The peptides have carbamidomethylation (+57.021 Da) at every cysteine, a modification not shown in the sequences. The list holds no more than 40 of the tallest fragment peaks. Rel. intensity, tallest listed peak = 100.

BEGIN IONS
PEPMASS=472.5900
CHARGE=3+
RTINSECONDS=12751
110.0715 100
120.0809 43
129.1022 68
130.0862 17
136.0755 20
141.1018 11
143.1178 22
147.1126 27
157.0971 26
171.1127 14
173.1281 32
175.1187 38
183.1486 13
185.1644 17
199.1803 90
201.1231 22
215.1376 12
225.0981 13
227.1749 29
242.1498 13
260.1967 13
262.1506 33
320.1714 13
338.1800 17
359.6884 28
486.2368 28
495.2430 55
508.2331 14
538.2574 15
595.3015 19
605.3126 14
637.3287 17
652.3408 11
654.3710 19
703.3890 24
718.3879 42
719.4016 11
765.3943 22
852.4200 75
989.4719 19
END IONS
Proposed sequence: IISIHSQVFESR
Certainty: 0.90
Also possible: none
Chemical formula: C63H102N18O19
Theoretical neutral mass: 1414.7569 Da
Precursor error: -6.1 ppm
Share of listed intensity explained: 61%
Cleavages seen: 8 of 11
Protein's organism: Homo sapiens
Observed mass: 1414.748 Da
Residues the ladder does not order: S3-I4, F9-E10
Ion assignments: [(110.07, "imm H"), (120.08, "imm F"), (173.13, "IS-28 internal"), (175.12, "y1"), (199.18, "a2"), (201.12, "IS internal"), (225.10, "HS internal"), (227.17, "b2"), (262.15, "y2"), (320.17, "SIH-18 internal"), (338.18, "SIH internal"), (486.24, "y8-18(2+)"), (495.24, "y8(2+)"), (538.26, "y4"), (595.30, "y10(2+)"), (637.33, "y5"), (765.39, "y6"), (852.42, "y7"), (989.47, "y8")]

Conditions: The biological source of the sample is Homo sapiens. Sample conditions: material: ejaculated spermatozoa. The peptides result from digestion with trypsin. The fragmentation method was HCD.